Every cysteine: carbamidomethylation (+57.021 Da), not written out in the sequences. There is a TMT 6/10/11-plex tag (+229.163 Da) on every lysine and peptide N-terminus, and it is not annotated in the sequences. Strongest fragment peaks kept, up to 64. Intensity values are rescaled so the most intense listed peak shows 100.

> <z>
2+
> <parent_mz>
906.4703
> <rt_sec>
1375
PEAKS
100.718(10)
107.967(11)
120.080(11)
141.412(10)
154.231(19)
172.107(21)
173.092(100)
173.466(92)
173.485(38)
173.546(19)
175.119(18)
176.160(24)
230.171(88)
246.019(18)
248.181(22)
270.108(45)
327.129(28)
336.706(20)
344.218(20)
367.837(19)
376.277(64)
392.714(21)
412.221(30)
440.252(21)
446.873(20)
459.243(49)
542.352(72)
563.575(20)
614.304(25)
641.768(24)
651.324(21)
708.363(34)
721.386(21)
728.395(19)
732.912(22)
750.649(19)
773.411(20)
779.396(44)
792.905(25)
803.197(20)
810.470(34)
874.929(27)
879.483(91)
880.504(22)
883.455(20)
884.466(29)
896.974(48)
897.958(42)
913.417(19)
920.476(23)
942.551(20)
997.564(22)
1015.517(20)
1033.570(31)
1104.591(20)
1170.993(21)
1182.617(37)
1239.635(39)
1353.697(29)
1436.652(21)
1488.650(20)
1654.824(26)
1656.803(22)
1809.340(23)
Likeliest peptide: NDGSGIFLAGCDK
Posterior probability: 99%
Theoretical neutral mass: 1810.9289 Da | Error: -1.6 ppm | Bond coverage: 8 of 12 | Protein: Uncharacterized protein (CHLRE_06g278097v5, A8J980) | Protein positions: 80-92
Peak assignments: 230.171 is tag ion | 376.277 is y1 | 459.243 is b2 | 779.396 is y5 | 897.958 is precursor-NH3^2 | 708.363 is y4 | 1033.570 is b8 | 1353.697 is y11 | 920.476 is b7 | 651.324 is y3 | 1436.652 is b12 | 1104.591 is b9 | 773.411 is b6 | 344.218 is b1 | 120.080 is Imm-F

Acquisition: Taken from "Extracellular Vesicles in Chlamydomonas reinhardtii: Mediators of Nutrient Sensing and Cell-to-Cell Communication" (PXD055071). Taxonomy: Chlamydomonas reinhardtii. Experimental condition: material: extracellular vesicles from culture medium. Enzymatic digestion was performed using trypsin. Peptides were fragmented with HCD and the spectra were recorded on Orbitrap Fusion.